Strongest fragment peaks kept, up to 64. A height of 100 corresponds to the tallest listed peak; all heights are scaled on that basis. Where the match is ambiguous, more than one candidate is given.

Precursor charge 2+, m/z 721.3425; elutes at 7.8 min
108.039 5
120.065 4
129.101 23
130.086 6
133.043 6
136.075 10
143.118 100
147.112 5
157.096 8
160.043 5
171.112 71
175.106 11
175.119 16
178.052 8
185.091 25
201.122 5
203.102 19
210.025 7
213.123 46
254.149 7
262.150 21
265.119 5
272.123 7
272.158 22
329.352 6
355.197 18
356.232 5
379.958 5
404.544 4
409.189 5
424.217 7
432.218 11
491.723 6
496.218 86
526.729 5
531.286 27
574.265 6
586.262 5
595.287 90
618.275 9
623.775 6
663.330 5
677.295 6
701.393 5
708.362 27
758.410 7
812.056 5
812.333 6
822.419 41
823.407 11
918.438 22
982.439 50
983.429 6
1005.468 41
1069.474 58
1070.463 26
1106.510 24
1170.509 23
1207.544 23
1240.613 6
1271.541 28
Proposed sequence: AVTTSC[+57.0215]NIVSM[+15.9949]SR
Conf.: very strong
Not ruled out: none in contention
PTMs: carbamidomethylation on C6 and oxidation on M11; Chemical formula: C56H100N18O22S2; Matched intensity: 67%; Source protein: Poly [ADP-ribose] polymerase (DDB_G0289141, Q54HY5); Residues: 985-997; Protein's organism: Dictyostelium discoideum; Measured neutral mass: 1440.670 Da
What each peak is: 133.043 -> immonium C(cam) | 143.118 -> a2 | 171.112 -> b2 | 175.106 -> TT-CO internal | 175.119 -> y1 | 185.091 -> TT-H2O internal | 201.122 -> VT internal | 203.102 -> TT internal | 254.149 -> b3-H2O | 262.150 -> y2 | 272.158 -> b3 | 355.197 -> b4-H2O | 409.189 -> y3 | 432.218 -> y4-CH4SO | 491.723 -> y8²⁺ | 496.218 -> y4 | 526.729 -> y9-NH3²⁺ | 531.286 -> y5-CH4SO | 595.287 -> y5 | 708.362 -> y6 | 758.410 -> y7-CH4SO | 822.419 -> y7 | 918.438 -> y8-CH4SO | 982.439 -> y8 | 1069.474 -> y9 | 1170.509 -> y10

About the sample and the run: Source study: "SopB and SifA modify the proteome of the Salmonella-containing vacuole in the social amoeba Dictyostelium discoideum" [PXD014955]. The study's record names Dictyostelium discoideum and Salmonella enterica subsp. enterica serovar Typhimurium str. 14028S. Proteolysis was carried out with trypsin. Fragmentation: HCD; instrument: Q Exactive.